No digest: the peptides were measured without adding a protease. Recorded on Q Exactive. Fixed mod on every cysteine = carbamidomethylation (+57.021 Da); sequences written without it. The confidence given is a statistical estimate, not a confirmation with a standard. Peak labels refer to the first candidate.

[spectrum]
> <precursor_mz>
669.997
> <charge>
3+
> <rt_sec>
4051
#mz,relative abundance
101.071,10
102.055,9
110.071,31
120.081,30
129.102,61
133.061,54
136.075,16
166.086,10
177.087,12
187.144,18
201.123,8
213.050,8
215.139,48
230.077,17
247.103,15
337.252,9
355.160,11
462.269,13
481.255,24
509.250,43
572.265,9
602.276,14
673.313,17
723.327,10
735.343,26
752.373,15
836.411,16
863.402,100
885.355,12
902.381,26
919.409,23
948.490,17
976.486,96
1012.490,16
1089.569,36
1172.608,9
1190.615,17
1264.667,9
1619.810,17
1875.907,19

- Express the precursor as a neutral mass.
  2006.969 Da, where the mass equals 3 times (m/z − 1.00728).

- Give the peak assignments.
  133.061 y1 +N
247.103 y2 +N
919.409 y9
509.250 b4
735.343 b6 +PE
863.402 b7 +Q
976.486 b8 +L
1089.569 b9 +I
1190.615 b10 +T
1619.810 b14
1875.907 b17 +AAN
230.077 y2-NH3
902.381 y9-NH3
355.160 b3-NH3
1172.608 b10-H2O
481.255 a4
948.490 a8
187.144 internal IT-CO
215.139 internal IT
101.071 imm(Q)
102.055 imm(E)
110.071 imm(H)
120.081 imm(F)

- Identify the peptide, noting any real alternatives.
  [Gln->pyro-Glu]-QLFHPEQLITGKEDAANN [99%]

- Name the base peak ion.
  What appears at m/z 863.402 is b7, namely the first 7 residues (QLFHPEQ), charge 1+.

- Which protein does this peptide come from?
  Tubulin alpha-1A chain (Tuba1a, P68369), residues 85 to 102; it is shared, with other genes numbering 6.